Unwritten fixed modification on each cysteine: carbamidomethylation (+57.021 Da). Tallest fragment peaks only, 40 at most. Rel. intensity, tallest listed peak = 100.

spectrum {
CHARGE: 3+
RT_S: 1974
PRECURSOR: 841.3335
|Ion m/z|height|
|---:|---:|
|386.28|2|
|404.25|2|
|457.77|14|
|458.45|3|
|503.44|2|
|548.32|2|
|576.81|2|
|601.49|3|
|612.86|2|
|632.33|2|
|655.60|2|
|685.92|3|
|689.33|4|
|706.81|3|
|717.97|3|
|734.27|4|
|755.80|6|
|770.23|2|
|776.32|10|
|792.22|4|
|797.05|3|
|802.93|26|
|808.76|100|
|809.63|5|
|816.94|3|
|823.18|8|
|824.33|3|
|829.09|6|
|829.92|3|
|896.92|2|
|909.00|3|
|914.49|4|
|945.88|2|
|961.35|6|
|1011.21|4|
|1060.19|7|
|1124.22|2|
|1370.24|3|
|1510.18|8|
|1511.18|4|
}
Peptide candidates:
#1 LPAPQEDT(ph)AS(ph)EAGT(ph)PQGEVQTR, probability 75%
Precursor neutral mass: 2520.979 Da
Peaks accounted for:
404.25 → y3
457.77 → y8^2+
548.32 → y9^2+
576.81 → y10^2+
632.33 → y5
685.92 → b12^2+
689.33 → y6
734.27 → b7-NH3
755.80 → b14-H3PO4^2+
808.76 → precursor-H3PO4^3+
896.92 → b17-H3PO4^2+
914.49 → y8
945.88 → b17^2+
961.35 → b18-H3PO4^2+
1370.24 → b12

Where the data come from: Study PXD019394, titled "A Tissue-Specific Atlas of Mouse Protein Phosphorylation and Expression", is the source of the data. The biological source of the sample is Mus musculus. Tissue protein extracts separated by SDS-PAGE (65 µg), gel slices digested in-gel with trypsin; phosphopeptides enriched by SCX fractionation and IMAC; LC-MS/MS on LTQ-Velos-Orbitrap. Recorded for this sample: run type: fraction series; material: testis; extract: phosphopeptides, SCX-IMAC enrichment; fraction: 4. Peptides were generated by digestion with trypsin. Tandem mass spectra were obtained by CID. Low-resolution MS/MS; allow 0.5 m/z on fragment masses.